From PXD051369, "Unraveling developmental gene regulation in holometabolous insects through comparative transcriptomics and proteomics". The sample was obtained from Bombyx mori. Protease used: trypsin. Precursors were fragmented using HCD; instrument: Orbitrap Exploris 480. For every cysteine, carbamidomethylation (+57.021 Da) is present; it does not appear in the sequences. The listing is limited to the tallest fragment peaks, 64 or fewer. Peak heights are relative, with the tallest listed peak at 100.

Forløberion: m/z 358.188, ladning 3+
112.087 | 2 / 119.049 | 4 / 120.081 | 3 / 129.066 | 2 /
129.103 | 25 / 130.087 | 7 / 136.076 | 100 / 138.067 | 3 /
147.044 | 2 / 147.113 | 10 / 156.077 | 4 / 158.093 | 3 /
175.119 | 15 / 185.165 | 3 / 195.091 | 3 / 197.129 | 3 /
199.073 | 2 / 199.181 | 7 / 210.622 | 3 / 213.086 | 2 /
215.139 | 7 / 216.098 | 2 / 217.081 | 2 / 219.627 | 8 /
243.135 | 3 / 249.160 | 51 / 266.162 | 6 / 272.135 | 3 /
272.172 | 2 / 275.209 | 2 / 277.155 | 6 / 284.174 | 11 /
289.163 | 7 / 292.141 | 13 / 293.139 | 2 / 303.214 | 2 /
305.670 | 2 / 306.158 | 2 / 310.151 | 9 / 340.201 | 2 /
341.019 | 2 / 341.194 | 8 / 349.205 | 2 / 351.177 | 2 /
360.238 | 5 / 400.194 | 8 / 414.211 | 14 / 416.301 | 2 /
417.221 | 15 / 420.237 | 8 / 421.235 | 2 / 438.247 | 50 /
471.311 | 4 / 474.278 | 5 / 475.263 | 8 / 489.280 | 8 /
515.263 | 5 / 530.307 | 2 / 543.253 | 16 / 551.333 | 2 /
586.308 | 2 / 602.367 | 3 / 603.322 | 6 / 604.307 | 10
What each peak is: 175.119 [y1] | 289.163 [y2] | 417.221 [y3] | 530.307 [y4] | 414.211 [b4] | 543.253 [b5] | 158.093 [y1-NH3] | 400.194 [y3-NH3] | 112.087 [R-NH3 immonium]
Interpretation: ARADELQNR, 99%
Mods: none; Monoisotopic mass: 1071.5421 Da; Share of listed intensity explained: 15%; Cleavages seen: 5 of 8; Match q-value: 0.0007; Neutral mass: 1071.542 Da; Order not shown by the fragments: A1-D4